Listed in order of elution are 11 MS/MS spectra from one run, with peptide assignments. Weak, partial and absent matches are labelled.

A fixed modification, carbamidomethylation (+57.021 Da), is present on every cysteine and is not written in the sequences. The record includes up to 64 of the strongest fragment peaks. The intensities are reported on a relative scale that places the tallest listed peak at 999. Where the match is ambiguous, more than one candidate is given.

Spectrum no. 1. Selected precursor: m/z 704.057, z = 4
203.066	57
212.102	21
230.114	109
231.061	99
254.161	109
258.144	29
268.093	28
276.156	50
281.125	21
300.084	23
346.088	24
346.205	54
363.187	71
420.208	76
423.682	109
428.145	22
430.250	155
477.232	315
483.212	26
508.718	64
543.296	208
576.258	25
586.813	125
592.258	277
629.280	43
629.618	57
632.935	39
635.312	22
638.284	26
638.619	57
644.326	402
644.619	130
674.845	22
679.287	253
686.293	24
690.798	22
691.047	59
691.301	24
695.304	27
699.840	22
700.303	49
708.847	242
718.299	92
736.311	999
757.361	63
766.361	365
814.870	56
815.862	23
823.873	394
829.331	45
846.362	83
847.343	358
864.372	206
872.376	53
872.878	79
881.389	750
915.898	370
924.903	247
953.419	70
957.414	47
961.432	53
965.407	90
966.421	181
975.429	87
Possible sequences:
1. RPPPSRPAPESDEDDDSTQGSN[Deamidated]GGSEK | 99%
PTMs: deamidation on N22 | Formula: C111H173N35O51 | Matched intensity: 86% | Source protein: Type II/IV secretion system ATPase, TadA family (MXAN_0759, Q1DE98) | Position in protein: 609-635
Labelled peaks:
  736.311 y(8)
  881.389 b(16)++
  644.326 b(12)++
  823.873 b(15)++
  915.898 b(17)-H2O++
  766.361 b(14)++
  847.343 y(9)-NH3
  477.232 y(5)
  592.258 y(6)
  679.287 y(7)
  924.903 b(17)++
  708.847 b(13)++
  543.296 b(10)++
  864.372 y(9)
  966.421 b(18)-H2O++
  430.250 b(8)++
  586.813 b(11)++
  254.161 b(2)
  423.682 y(9)-H2O++
  230.114 y(5)-H2O++
  231.061 int(DD)
  718.299 y(8)-H2O
  975.429 b(18)++
  846.362 y(9)-H2O
  872.878 b(16)-NH3++
  420.208 y(4)
  363.187 y(3)
  757.361 b(14)-H2O++
  203.066 int(SD)
  814.870 b(15)-H2O++
  346.205 b(6)++
  872.376 b(16)-H2O++
  276.156 y(2)
  258.144 y(2)-H2O
  483.212 y(10)++
  346.088 int(DDD)
  699.840 b(13)-H2O++

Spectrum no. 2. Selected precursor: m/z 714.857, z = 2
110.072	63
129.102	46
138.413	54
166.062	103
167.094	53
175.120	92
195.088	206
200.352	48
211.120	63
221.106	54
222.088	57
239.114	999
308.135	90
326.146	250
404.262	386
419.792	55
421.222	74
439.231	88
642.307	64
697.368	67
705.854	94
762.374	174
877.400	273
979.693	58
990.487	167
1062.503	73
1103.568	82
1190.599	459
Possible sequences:
1. THSLIN[Deamidated]NEDTRK | 98%
PTMs: deamidation on N6 | Formula: C58H97N19O23 | Matched intensity: 78% | Source protein: PrkA protein (prkA, Q1D060) | Position in protein: 495-506
Labelled peaks:
  239.114 b(2)
  1190.599 y(10)
  404.262 y(3)
  877.400 y(7)
  326.146 b(3)
  762.374 y(6)
  990.487 y(8)
  705.854 prec-H2O++
  308.135 b(3)-H2O
  439.231 b(4)
  1103.568 y(9)
  421.222 b(4)-H2O
  110.072 imm H
  211.120 a(2)
  221.106 b(2)-H2O
  129.102 y(1)-H2O

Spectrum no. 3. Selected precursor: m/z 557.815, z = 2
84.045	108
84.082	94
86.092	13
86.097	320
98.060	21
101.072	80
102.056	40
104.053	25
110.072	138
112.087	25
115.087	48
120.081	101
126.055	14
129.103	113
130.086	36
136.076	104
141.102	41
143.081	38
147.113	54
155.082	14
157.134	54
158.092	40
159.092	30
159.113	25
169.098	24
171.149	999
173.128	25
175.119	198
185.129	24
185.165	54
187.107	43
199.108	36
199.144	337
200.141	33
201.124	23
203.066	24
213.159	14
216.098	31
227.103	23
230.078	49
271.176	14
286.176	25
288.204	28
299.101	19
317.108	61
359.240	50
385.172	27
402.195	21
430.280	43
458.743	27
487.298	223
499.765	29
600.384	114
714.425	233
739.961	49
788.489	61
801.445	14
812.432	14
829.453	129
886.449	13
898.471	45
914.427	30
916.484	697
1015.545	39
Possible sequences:
1. VVSN[Deamidated]NLGAAIR | 99%
PTMs: deamidation on N4 | Formula: C47H83N15O16 | Matched intensity: 73% | Source protein: Phosphate acyltransferase (plsX, Q1D9B1) | Position in protein: 330-340
Labelled peaks:
  171.149 a(2)
  916.484 y(9)
  199.144 b(2)
  86.097 imm L/I
  714.425 y(7)
  487.298 y(5)
  175.119 y(1)
  829.453 y(8)
  600.384 y(6)
  317.108 int(SN[Deamidated]N)
  157.134 int(AI-CO)
  359.240 y(3)
  230.078 int(N[Deamidated]N)
  115.087 int(AA-CO)
  898.471 y(9)-H2O
  187.107 int(VS)
  430.280 y(4)
  158.092 y(1)-NH3
  1015.545 y(10)
  143.081 int(AA)
  499.765 y(10)-NH3++
  288.204 y(2)
  458.743 y(9)++
  112.087 imm R-NH3
  286.176 b(3)
  159.113 int(VS-CO)
  169.098 int(VS-H2O)
  185.129 int(AI)
  203.066 int(SN[Deamidated])
  299.101 int(SN[Deamidated]N-H2O)
  812.432 y(8)-NH3
  271.176 y(2)-NH3

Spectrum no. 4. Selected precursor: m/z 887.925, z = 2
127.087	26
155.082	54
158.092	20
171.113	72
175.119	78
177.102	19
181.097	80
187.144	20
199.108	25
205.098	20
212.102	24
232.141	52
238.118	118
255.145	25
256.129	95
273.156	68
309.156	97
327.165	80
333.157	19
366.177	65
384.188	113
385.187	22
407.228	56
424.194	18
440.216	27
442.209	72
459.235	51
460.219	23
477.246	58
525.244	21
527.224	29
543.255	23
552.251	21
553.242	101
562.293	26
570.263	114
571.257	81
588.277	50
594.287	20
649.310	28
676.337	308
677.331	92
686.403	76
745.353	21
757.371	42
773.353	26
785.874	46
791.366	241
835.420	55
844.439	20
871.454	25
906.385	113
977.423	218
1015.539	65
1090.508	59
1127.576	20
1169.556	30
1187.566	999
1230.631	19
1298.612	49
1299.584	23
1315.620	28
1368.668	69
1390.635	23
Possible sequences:
1. GFGPTQPIADN[Deamidated]NTTQGR | 95%
2. GFGPTQPIADNN[Deamidated]TTQGR | 5%
PTMs: deamidation on N11 | Formula: C74H115N23O28 | Matched intensity: 75% | Source protein: OmpA domain protein (MXAN_5042, Q1D2C6) | Position in protein: 595-611
Labelled peaks under the best match:
  1187.566 y(11)
  676.337 y(6)
  791.366 y(7)
  977.423 y(9)
  238.118 int(GPT-H2O)
  570.263 b(6)-H2O
  384.188 int(GPTQ)
  906.385 y(8)
  309.156 int(PTQ-H2O)
  256.129 int(GPT)
  571.257 b(6)-NH3
  181.097 int(PT-H2O)
  327.165 int(PTQ)
  175.119 y(1)
  442.209 b(5)-H2O
  171.113 int(PT-CO)
  1090.508 y(10)
  155.082 int(GP)
  232.141 y(2)
  588.277 b(6)
  1298.612 y(12)-NH3
  785.874 y(15)++
  757.371 y(14)++
  1169.556 y(11)-H2O
  1315.620 y(12)
  649.310 y(12)-H2O++
  562.293 y(5)
  773.353 y(7)-H2O
  127.087 int(GP-CO)
  199.108 int(PT)
  460.219 b(5)
  158.092 y(1)-NH3
  594.287 y(11)++
  205.098 b(2)
  177.102 a(2)

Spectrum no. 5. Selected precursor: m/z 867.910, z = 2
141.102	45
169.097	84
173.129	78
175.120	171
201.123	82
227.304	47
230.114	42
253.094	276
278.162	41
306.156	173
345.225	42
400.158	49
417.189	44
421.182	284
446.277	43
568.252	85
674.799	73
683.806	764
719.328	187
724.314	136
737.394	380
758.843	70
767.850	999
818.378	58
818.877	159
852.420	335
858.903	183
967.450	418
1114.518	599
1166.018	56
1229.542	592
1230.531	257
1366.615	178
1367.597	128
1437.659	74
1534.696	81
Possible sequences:
1. VTPAHDFN[Deamidated]DYQTGLR | 99%
PTMs: deamidation on N8 | Formula: C76H111N21O26 | Matched intensity: 89% | Source protein: Valine--tRNA ligase (valS, Q1D3Z2) | Position in protein: 279-293
Labelled peaks:
  767.850 y(13)++
  683.806 y(11)++
  1114.518 y(9)
  1229.542 y(10)
  967.450 y(8)
  737.394 y(6)
  852.420 y(7)
  421.182 int(PAHD)
  253.094 int(HD)
  719.328 y(12)++
  858.903 prec-H2O++
  1366.615 y(11)
  306.156 int(PAH)
  175.120 y(1)
  724.314 b(13)++
  568.252 int(PAHDF)
  169.097 int(PA)
  201.123 b(2)
  1534.696 y(13)
  173.129 a(2)
  1437.659 y(12)
  674.799 y(11)-H2O++
  758.843 y(13)-H2O++
  818.378 y(14)++
  141.102 int(PA-CO)
  446.277 y(4)
  230.114 int(QT)
  345.225 y(3)

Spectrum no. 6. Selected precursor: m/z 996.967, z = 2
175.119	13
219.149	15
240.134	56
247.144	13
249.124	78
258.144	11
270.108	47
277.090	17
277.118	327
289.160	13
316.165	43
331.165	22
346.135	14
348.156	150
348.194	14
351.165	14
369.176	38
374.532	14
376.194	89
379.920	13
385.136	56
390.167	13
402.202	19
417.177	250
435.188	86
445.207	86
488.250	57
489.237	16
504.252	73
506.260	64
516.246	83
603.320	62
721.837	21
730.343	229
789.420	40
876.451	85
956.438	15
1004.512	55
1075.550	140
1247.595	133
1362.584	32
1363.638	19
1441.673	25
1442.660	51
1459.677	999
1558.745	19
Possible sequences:
1. FEASVPDGN[Deamidated]AQSSVVQSGGR | 98%
PTMs: deamidation on N9 | Formula: C82H129N25O33 | Matched intensity: 87% | Source protein: Lipoprotein (MXAN_1426, Q1DCE0) | Position in protein: 87-106
Labelled peaks:
  1459.677 y(15)
  277.118 b(2)
  417.177 b(4)-H2O
  730.343 y(15)++
  348.156 b(3)
  1075.550 y(11)
  1247.595 y(13)
  376.194 y(4)
  435.188 b(4)
  876.451 y(9)
  516.246 b(5)-H2O
  249.124 a(2)
  504.252 y(5)
  603.320 y(6)
  385.136 int(PDGN[Deamidated])
  240.134 int(ASV-H2O)
  1004.512 y(10)
  1442.660 y(15)-NH3
  270.108 int(PDG)
  789.420 y(8)
  369.176 int(VPDG)
  1441.673 y(15)-H2O
  1558.745 y(16)
  402.202 int(QSSV)
  175.119 y(1)
  289.160 y(3)
  258.144 int(ASV)

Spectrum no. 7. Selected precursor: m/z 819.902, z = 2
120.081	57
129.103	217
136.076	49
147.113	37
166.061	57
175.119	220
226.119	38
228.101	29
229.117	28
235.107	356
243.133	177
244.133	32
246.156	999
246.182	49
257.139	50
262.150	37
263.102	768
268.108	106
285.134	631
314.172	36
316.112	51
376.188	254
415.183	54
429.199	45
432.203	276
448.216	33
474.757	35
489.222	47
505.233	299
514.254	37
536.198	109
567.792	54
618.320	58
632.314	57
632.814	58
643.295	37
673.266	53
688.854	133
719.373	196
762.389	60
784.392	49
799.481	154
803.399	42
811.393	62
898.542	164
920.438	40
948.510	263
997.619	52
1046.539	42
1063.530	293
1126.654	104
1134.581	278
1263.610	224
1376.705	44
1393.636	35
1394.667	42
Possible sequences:
1. DFLEAN[Deamidated]KTTLGSDAR | 99%
PTMs: deamidation on N6 | Formula: C69H111N19O27 | Matched intensity: 67% | Source protein: NAD dependent epimerase/dehydratase family (MXAN_0533, Q1DEX1) | Position in protein: 278-292
Labelled peaks:
  246.156 y(2)
  263.102 b(2)
  235.107 a(2)
  505.233 b(4)
  1063.530 y(10)
  1134.581 b(10)
  948.510 y(9)
  376.188 b(3)
  1263.610 y(12)
  175.119 y(1)
  719.373 y(7)
  243.133 int(LE)
  688.854 y(13)++
  811.393 prec-NH3++
  762.389 y(14)++
  632.814 y(12)++ isotope
  618.320 y(6)
  120.081 imm F
  632.314 y(12)++
  567.792 b(10)++
  316.112 int(EAN[Deamidated])
  429.199 int(LEAN[Deamidated])
  1376.705 y(13)
  803.399 y(8)-NH3
  920.438 b(8)
  314.172 int(LEA)
  1393.636 b(13)
  474.757 y(9)++
  448.216 y(4)

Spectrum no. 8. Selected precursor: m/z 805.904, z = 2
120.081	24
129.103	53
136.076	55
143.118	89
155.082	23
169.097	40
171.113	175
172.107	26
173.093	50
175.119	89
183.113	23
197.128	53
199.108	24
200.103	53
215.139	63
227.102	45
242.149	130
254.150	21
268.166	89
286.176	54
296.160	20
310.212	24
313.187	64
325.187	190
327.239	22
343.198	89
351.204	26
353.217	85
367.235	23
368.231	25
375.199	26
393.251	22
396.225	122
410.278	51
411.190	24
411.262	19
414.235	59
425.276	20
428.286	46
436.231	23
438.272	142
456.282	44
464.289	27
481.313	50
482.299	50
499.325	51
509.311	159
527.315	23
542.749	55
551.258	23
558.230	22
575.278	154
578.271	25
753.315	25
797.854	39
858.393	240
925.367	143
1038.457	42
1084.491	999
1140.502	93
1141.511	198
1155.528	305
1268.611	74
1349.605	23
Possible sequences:
1. GLATLAPEPAN[Deamidated]AEAER | 98%
PTMs: deamidation on N11 | Formula: C68H111N19O26 | Matched intensity: 69% | Source protein: Phenylalanine--tRNA ligase beta subunit (pheT, Q1D6D9) | Position in protein: 494-509
Labelled peaks:
  1084.491 y(10)
  1155.528 y(11)
  858.393 y(8)
  325.187 b(4)-H2O
  171.113 b(2)
  509.311 b(6)-H2O
  575.278 y(5)
  438.272 b(5)-H2O
  242.149 b(3)
  175.119 y(1)
  268.166 int(LAT-H2O)
  343.198 b(4)
  143.118 a(2)
  1268.611 y(12)
  215.139 int(TL)
  542.749 y(10)++
  286.176 int(LAT)
  197.128 int(TL-H2O)
  499.325 a(6)
  173.093 int(AT)
  428.286 a(5)
  227.102 int(PE)
  456.282 b(5)
  169.097 int(AP)
  375.199 y(3)
  578.271 y(11)++
  199.108 int(PE-CO)
  155.082 int(AT-H2O)
  527.315 b(6)

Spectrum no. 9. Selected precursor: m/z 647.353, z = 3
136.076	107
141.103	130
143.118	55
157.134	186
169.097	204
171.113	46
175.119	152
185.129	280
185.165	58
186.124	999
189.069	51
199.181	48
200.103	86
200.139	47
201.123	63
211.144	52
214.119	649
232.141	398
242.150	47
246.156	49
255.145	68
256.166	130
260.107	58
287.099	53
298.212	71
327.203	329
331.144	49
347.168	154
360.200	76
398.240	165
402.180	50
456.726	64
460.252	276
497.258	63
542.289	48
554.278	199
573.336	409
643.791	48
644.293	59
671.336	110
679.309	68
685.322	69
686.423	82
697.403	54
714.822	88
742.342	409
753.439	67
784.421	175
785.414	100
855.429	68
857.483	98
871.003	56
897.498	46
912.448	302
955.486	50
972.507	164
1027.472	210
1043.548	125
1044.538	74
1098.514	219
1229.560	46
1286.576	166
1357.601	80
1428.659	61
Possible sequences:
1. AAAGATVLGQQAAELGRQAR as its M+1 isotope | 20%
2. QLAERHVQGYGRTVLGR | 10%
Labelled peaks under the best match:
  186.124 a(3)
  214.119 b(3)
  398.240 int(VLGQ)
  175.119 y(1)
  200.103 int(AAG)
  246.156 y(2)
  542.289 b(7)

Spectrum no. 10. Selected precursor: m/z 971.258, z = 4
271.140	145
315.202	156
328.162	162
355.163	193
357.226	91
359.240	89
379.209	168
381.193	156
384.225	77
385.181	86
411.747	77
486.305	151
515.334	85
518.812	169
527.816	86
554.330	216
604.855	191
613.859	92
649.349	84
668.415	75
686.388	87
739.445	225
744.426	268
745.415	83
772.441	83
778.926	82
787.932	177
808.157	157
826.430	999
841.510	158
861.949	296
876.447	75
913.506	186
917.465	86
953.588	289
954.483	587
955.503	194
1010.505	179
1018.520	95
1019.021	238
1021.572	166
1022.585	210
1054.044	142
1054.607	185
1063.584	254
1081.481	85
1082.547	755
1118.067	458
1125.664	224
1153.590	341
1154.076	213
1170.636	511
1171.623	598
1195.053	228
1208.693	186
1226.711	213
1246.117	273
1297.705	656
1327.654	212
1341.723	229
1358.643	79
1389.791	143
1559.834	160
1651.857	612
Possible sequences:
1. SRIPTLATLTATYGGAAAGAQGQAPGAEPHGTNLYGVLAR as its M+2 isotope | 99%
PTMs: none | Formula: C169H271N51O54 | Matched intensity: 67% | Source protein: Tyrosine-protein kinase MasK (masK, Q1DB00) | Position in protein: 329-368
Labelled peaks:
  826.430 y(16)++
  1082.547 y(22)++
  1297.705 y(12)
  1651.857 y(16)
  954.483 y(19)++
  1118.067 y(23)++
  1153.590 y(24)++
  861.949 y(17)++
  953.588 b(9)
  1246.117 y(27)++
  1063.584 y(10)
  1019.021 y(20)++ isotope
  739.445 b(7)
  1125.664 b(11)
  554.330 b(11)-H2O++
  1226.711 b(12)
  1327.654 y(28)++
  355.163 int(PGAE)
  604.855 b(12)-H2O++
  1208.693 b(12)-H2O
  787.932 b(16)++
  518.812 b(10)-H2O++
  328.162 int(AGAQ)
  271.140 int(GAAA)
  1389.791 b(13)
  1054.044 y(21)++
  1018.520 y(20)++
  613.859 b(12)++
  357.226 b(3)
  359.240 y(3)
  686.388 b(13)-H2O++
  385.181 int(AQGQ)
  527.816 b(10)++
  917.465 y(18)-NH3++
  515.334 y(5)
  649.349 y(12)++
  778.926 b(16)-H2O++
  411.747 b(8)-H2O++
  668.415 b(6)

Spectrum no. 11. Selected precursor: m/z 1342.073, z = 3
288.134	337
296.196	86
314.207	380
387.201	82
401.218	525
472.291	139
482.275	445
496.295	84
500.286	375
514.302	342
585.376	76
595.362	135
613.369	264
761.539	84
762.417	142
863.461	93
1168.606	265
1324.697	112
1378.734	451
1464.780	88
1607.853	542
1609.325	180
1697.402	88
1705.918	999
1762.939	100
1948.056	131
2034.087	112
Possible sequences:
1. LVTWLPVPATVQAGSIQVESPGLTSLPLPAHTPVYVER as its M+1 isotope | 60%
Labelled peaks:
  1705.918 y(33)++
  1607.853 y(31)++
  401.218 int(TWL)
  1378.734 y(12)
  482.275 b(4)-H2O
  314.207 b(3)
  500.286 b(4)
  288.134 int(TW)
  1168.606 y(10)
  613.369 b(5)
  762.417 y(6)
  472.291 a(4)
  595.362 b(5)-H2O
  2034.087 y(19)
  863.461 y(7)
  1697.402 y(33)-NH3++
  1464.780 y(28)-NH3++
  296.196 b(3)-H2O
  387.201 int(VTW)
  585.376 a(5)

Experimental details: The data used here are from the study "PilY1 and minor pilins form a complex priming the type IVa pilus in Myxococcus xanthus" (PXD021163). The analysed material came from Myxococcus xanthus DK 1622. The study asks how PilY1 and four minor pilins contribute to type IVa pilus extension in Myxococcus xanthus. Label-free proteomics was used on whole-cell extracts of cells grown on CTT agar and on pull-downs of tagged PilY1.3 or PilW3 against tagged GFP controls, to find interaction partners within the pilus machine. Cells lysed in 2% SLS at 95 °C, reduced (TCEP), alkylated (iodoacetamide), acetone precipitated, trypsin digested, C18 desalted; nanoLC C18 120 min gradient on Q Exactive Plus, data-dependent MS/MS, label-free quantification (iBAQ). Recorded for this sample: strain: DK1622 derivative. The proteins underwent trypsin digestion.